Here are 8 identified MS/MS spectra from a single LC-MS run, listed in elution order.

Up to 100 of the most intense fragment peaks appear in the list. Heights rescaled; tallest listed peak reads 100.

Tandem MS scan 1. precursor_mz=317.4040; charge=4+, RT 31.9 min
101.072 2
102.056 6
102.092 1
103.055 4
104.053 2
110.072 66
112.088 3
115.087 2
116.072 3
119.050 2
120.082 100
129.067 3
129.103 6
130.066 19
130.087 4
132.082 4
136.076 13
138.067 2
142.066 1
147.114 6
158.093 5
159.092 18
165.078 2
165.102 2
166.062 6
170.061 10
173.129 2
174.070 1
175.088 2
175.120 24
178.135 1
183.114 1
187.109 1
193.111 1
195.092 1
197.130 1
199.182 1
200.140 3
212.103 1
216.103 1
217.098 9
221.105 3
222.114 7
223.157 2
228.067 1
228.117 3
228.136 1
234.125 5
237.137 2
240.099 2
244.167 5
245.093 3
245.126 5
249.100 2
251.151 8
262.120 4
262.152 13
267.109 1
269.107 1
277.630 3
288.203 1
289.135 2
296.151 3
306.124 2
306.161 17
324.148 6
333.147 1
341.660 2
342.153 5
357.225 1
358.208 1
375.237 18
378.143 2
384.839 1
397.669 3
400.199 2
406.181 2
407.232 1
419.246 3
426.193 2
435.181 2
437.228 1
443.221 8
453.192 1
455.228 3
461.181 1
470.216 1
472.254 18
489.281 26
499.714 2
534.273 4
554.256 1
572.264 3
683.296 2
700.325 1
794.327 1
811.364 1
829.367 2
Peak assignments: Q immonium 101.072 | E immonium 102.056 | M immonium 104.053 | H immonium 110.072 | R-NH3 immonium 112.088 | y1-NH3 158.093 | W immonium 159.092 | y1 175.120 | y3^2 222.114 | a2 223.157 | b2 251.151 | y4-H2O^2 277.630 | y2-NH3 289.135 | y2 306.161 | y5-H2O^2 341.660 | y5-NH3^2 342.153 | y8^3 384.839 | y6-H2O^2 406.181 | y3-NH3 426.193 | int HWE-H2O 435.181 | b3 437.228 | y3 443.221 | int HWE 453.192 | y7-NH3^2 499.714 | y4-H2O 554.256 | y4 572.264 | y5-NH3 683.296 | y5 700.325 | y6 829.367
What it could be:
- IHWEQEHMR picked at isotope +1 | high, 99%
Elemental formula: C55H80N18O15S | Monoisotopic mass: 1264.5771 Da | Explained intensity: 35% | Observed mass: 1265.587 Da (M+1 peak) | Residues whose order the peaks leave open: none

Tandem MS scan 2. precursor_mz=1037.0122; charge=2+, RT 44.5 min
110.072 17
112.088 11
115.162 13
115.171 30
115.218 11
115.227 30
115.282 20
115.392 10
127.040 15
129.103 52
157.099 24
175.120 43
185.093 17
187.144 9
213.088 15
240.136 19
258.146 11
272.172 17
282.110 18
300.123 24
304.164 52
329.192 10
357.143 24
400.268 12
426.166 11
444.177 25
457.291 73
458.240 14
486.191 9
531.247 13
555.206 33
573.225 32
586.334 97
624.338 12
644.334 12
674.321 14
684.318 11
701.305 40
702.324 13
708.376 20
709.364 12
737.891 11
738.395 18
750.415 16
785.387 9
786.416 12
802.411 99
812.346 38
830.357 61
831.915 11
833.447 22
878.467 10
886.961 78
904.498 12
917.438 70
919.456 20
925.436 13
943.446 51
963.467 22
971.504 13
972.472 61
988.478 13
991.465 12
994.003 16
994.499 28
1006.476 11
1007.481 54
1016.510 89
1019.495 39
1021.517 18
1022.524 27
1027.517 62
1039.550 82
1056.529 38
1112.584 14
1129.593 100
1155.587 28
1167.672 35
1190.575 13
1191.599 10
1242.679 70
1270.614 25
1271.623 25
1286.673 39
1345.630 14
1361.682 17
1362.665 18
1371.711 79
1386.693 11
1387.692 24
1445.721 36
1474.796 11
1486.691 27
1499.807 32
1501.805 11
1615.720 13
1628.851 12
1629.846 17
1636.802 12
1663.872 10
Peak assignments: R-NH3 immonium 112.088 | y1-H2O 129.103 | a2 157.099 | b2 185.093 | int PD 213.088 | int EK-H2O 240.136 | int EK 258.146 | b3-H2O 282.110 | b3 300.123 | b4 357.143 | y3 400.268 | b5-H2O 426.166 | b5 444.177 | y4 457.291 | b6-H2O 555.206 | b6 573.225 | y5 586.334 | b7 701.305 | y13^2 750.415 | y7-NH3 785.387 | y7 802.411 | b8-H2O 812.346 | b8 830.357 | y16^2 886.961 | y8 917.438 | b9-H2O 925.436 | b9 943.446 | b18^2 963.467 | y9 1016.510 | precursor-H2O^2 1027.517 | b10 1056.529 | y10-NH3 1112.584 | y10 1129.593 | b11 1155.587 | y11 1242.679 | b12 1270.614 | b12 isotope 1271.623 | y12 1371.711 | b14 1486.691 | y13 1499.807 | b15 1615.720 | y14 1628.851 | y14 isotope 1629.846
What it could be:
- SPDGSEKEIIVDTDEGPRK picked at isotope +1 | high, 99%
Elemental formula: C86H142N24O35 | Monoisotopic mass: 2071.0069 Da | Explained intensity: 58% | Observed mass: 2072.010 Da (M+1 peak) | Residues whose order the peaks leave open: S1-P2, T13-D14, P17-R18

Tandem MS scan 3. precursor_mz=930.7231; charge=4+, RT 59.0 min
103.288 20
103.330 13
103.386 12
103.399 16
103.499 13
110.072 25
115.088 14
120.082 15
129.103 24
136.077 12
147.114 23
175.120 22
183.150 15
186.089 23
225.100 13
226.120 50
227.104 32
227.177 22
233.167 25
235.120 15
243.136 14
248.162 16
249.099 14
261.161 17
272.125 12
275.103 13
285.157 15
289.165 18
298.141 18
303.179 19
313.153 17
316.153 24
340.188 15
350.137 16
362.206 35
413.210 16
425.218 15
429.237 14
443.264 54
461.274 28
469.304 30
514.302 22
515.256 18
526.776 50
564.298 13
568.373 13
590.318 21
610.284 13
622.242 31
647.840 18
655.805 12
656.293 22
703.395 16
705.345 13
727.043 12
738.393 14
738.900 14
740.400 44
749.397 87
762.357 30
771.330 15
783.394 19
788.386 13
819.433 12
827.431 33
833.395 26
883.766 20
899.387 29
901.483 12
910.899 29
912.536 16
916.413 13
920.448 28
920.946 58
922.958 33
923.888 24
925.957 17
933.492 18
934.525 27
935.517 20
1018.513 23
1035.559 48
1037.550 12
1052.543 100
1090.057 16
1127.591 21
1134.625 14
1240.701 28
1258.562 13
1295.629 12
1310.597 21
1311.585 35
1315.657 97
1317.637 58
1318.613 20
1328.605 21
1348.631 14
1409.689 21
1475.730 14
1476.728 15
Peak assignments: H immonium 110.072 | y1-H2O 129.103 | y1 147.114 | b2-NH3 249.099 | int PEA 298.141 | int PQS 313.153 | int LSD 316.153 | int PEI 340.188 | y4 443.264 | y5 514.302 | y10^2 526.776 | int PQSPEA 610.284 | y12^2 647.840 | b11-H2O^2 655.805 | b11-NH3^2 656.293 | y20^3 727.043 | y7 740.400 | y8 827.431 | b7-NH3 899.387 | b7 916.413 | y10 1052.543 | b11-H2O 1310.597 | b11-NH3 1311.585 | b11 1328.605
What it could be:
- QHEQHQQPLSDPLPHAEKPQPEIPQSPEAPQAK picked at isotope +3 | fairly high, 90%
Elemental formula: C162H250N48O53 | Monoisotopic mass: 3715.8343 Da | Explained intensity: 28% | Observed mass: 3718.863 Da (M+3 peak) | Residues whose order the peaks leave open: Q1-Q7, P8-D11, P12-L13, P14-P21, E22-I23, P24-Q25, P27-E28, P30-A32

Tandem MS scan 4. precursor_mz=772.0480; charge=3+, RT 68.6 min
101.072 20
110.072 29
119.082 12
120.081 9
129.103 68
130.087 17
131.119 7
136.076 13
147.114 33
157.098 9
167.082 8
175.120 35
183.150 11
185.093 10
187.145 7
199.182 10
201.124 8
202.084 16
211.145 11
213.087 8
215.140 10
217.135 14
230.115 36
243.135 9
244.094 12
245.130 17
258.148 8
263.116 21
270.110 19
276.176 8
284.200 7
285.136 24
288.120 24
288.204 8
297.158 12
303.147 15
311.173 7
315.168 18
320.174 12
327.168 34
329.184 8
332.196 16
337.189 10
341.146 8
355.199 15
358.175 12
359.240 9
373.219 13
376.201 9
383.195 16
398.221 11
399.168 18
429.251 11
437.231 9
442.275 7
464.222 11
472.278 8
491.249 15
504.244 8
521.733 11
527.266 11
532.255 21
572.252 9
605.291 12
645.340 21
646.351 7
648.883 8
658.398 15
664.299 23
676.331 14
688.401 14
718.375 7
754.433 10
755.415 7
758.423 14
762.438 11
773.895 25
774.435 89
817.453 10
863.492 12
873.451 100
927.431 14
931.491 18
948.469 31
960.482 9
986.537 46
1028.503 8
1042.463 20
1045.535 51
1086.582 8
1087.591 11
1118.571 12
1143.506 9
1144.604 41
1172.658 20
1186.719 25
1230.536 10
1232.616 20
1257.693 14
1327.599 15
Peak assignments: Q immonium 101.072 | H immonium 110.072 | y1-H2O 129.103 | y1-NH3 130.087 | Y immonium 136.076 | y1 147.114 | int ATG 230.115 | y2-NH3 258.148 | y6^2 303.147 | y3-NH3 315.168 | b2 320.174 | y3 332.196 | b7^2 437.231 | y10^2 464.222 | y5 504.244 | y11^2 521.733 | b4 532.255 | y12^2 572.252 | y6 605.291 | b5 645.340 | y14^2 664.299 | y7 676.331 | b6 758.423 | b7 873.451 | y10 927.431 | b8 986.537 | y11 1042.463 | y12 1143.506 | y13 1230.536 | y14 1327.599
What it could be:
- YRPDIIDLPSTN[Deamidated]GGHATGDGQK picked at isotope +1 | fairly high, 90%
Elemental formula: C98H153N29O36 | Monoisotopic mass: 2312.1033 Da | Explained intensity: 38% | Observed mass: 2313.122 Da (M+1 peak) | Residues whose order the peaks leave open: Y1-R2, P3-D4, G13-H15, G18-D19, G20-Q21

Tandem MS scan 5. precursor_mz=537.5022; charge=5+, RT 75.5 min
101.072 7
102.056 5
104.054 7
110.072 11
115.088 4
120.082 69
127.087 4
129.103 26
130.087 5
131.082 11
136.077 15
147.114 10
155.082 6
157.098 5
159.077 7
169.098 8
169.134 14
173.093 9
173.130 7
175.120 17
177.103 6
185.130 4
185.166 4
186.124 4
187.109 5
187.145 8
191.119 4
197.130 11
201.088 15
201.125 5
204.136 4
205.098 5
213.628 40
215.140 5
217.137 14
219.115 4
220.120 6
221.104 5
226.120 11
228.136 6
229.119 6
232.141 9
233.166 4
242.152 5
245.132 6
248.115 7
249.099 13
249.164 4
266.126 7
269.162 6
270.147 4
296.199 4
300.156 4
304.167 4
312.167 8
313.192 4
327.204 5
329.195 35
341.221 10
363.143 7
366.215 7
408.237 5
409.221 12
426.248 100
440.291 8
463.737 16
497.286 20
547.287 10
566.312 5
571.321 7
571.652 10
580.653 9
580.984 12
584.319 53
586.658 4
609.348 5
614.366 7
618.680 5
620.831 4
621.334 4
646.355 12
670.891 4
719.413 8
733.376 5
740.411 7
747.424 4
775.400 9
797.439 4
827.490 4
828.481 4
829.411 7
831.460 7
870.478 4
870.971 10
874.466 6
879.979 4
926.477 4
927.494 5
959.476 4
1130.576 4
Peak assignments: a1 101.072 | E immonium 102.056 | H immonium 110.072 | F immonium 120.082 | int GP-CO 127.087 | int VG-CO 129.103 | int SA-CO 131.082 | int GP 155.082 | int VG 157.098 | int SA 159.077 | int AP 169.098 | int PV-CO 169.134 | y1 175.120 | int GF-CO 177.103 | int IA 185.130 | int VS 187.109 | int LT-CO 187.145 | int PV 197.130 | int GF 205.098 | y4^2 213.628 | int LT 215.140 | int NL 228.136 | y2 232.141 | int IAG 242.152 | b2-H2O 248.115 | b2-NH3 249.099 | b2 266.126 | int PVV 296.199 | int VGF 304.167 | y3-NH3 312.167 | y3 329.195 | int IAGV 341.221 | b3-NH3 363.143 | y4-H2O 408.237 | y4-NH3 409.221 | y4 426.248 | y5 497.286 | y6-H2O 566.312 | y6 584.319 | b16^3 586.658 | b11-H2O^2 620.831 | b11-H2O^2 isotope 621.334 | b6-NH3 733.376 | y8 740.411 | b15-NH3^2 797.439 | b16-H2O^2 870.478 | b16-NH3^2 870.971 | b8-NH3 959.476 | b10 1130.576
What it could be:
- QHNLTRPEGPKPVVGFIAGVSAPPGR picked at isotope +2 | fairly high, 90%
Elemental formula: C120H193N37O33 | Monoisotopic mass: 2680.4562 Da | Explained intensity: 64% | Observed mass: 2682.475 Da (M+2 peak) | Residues whose order the peaks leave open: Q1-H2, N3-P10, K11-F16, I17-A18, G19-V20

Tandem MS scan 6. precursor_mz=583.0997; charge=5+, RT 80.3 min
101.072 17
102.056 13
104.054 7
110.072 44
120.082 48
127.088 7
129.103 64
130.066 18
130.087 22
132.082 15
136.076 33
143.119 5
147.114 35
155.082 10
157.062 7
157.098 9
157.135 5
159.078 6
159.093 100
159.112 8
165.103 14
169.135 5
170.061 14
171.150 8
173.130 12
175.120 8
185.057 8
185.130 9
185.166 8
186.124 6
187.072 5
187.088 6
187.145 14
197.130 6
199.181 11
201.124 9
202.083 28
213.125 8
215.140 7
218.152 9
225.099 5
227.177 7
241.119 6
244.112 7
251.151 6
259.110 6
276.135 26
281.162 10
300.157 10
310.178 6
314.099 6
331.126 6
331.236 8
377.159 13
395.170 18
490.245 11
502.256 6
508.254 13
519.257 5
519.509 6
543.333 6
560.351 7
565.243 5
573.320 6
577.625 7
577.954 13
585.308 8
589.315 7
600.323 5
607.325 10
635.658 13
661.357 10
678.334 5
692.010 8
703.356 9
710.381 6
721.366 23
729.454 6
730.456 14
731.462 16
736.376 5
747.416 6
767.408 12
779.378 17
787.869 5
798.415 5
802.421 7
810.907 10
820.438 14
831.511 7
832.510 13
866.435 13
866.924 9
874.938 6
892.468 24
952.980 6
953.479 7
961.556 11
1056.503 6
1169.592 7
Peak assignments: Q immonium 101.072 | a1 102.056 | H immonium 110.072 | y1-H2O 129.103 | y1-NH3 130.087 | y1 147.114 | W immonium 159.093 | y2-NH3 201.124 | y2 218.152 | int NSE 331.126 | y3 331.236 | b3-H2O 377.159 | b3 395.170 | b4-H2O 490.245 | b4 508.254 | b5-H2O 589.315 | b5 607.325 | y17^3 635.658 | y6 661.357 | b6-H2O 703.356 | b6 721.366 | y7 798.415 | b7-H2O 802.421 | y14^2 810.907 | b7 820.438 | y15^2 874.938 | y17^2 952.980 | y17^2 isotope 953.479 | y9 1056.503 | y10 1169.592
What it could be:
- EQHLVNVWGVQNSHLIEEHNSELAK picked at isotope +1 | high, 99%
Elemental formula: C127H196N38O41 | Monoisotopic mass: 2909.4420 Da | Explained intensity: 43% | Observed mass: 2910.462 Da (M+1 peak) | Residues whose order the peaks leave open: E1-H3, G9-V10, N12-L15, N20-E22

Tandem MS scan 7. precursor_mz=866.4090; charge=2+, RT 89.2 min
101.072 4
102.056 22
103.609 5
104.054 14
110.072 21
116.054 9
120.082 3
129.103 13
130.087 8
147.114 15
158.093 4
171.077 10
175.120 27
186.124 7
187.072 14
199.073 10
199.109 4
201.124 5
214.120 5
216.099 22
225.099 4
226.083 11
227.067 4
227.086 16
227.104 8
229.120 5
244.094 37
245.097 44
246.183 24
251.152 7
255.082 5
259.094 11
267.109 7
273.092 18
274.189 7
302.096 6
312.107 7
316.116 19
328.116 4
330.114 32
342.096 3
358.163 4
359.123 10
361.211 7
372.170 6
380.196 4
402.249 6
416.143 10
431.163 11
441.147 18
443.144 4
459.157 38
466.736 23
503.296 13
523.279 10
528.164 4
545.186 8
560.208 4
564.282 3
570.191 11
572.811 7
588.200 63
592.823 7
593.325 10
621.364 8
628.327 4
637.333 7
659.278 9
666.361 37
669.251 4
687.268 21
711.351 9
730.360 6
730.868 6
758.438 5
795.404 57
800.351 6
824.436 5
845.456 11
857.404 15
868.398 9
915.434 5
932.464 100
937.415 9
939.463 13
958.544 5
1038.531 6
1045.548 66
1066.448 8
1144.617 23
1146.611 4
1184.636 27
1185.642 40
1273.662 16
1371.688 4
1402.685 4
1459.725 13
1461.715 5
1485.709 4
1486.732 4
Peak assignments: E immonium 102.056 | H immonium 110.072 | F immonium 120.082 | y1-H2O 129.103 | y1-NH3 130.087 | y1 147.114 | a2 216.099 | b2-H2O 226.083 | b2-NH3 227.067 | b2 244.094 | y2 246.183 | b3-NH3 342.096 | b3 359.123 | y3 361.211 | b4 416.143 | b5-NH3 528.164 | b5 545.186 | y10^2 592.823 | y10^2 isotope 593.325 | y5 621.364 | y7 845.456 | y8 958.544 | y10 1184.636 | y10 isotope 1185.642
What it could be:
- NEDGEPEISHFIDVK picked at isotope +3 | fairly high, 90%
Elemental formula: C75H113N19O28 | Monoisotopic mass: 1727.8002 Da | Explained intensity: 24% | Observed mass: 1730.803 Da (M+3 peak) | Residues whose order the peaks leave open: N1-E2, P6-E7, S9-H10, F11-I12

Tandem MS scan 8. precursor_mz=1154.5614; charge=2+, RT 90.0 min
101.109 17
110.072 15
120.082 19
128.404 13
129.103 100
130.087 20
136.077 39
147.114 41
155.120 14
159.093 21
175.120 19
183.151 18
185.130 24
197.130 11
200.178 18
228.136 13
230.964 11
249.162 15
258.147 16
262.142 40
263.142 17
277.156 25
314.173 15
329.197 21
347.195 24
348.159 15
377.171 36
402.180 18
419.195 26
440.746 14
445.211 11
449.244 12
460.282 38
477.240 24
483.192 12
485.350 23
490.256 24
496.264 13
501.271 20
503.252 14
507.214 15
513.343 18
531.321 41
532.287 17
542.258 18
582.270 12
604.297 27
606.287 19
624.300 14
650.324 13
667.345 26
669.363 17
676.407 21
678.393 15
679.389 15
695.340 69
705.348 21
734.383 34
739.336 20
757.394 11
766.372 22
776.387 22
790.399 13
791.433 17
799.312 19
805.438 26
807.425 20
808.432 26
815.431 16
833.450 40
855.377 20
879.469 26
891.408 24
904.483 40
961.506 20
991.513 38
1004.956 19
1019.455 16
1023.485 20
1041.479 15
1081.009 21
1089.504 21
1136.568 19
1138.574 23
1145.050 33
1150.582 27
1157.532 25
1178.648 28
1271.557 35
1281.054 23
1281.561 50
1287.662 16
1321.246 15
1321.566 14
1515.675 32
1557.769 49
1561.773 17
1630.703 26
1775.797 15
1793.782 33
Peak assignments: a1 101.109 | H immonium 110.072 | y1-H2O 129.103 | y1-NH3 130.087 | Y immonium 136.077 | y1 147.114 | a2 200.178 | y2 262.142 | y3 377.171 | int ATLY 449.244 | a5 485.350 | y4 490.256 | b5 513.343 | y5 604.297 | b6 676.407 | y6 705.348 | y7 776.387 | b7 791.433 | y8 891.408 | y9 1019.455 | y19-NH3^2 1081.009 | y19^2 1089.504 | precursor-NH3^2 1145.050 | b10 1150.582 | y11 1271.557 | b11 1287.662 | y13 1515.675 | y14 1630.703 | y15-H2O 1775.797 | y15 1793.782
What it could be:
- KVATLYDMIDHQDATNLDDK picked at isotope +2 | high, 99%
Elemental formula: C98H156N26O36S | Monoisotopic mass: 2305.0896 Da | Explained intensity: 35% | Observed mass: 2307.108 Da (M+2 peak) | Residues whose order the peaks leave open: V2-L5, M8-I9

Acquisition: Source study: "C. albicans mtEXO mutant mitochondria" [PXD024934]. Taxon: Candida albicans. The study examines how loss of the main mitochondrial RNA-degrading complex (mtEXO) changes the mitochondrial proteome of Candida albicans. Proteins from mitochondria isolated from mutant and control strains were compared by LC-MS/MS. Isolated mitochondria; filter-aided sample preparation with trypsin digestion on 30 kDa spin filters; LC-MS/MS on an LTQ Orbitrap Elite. The protease used was trypsin. The mass spectrometer used was LTQ Orbitrap Elite, with HCD as the fragmentation method.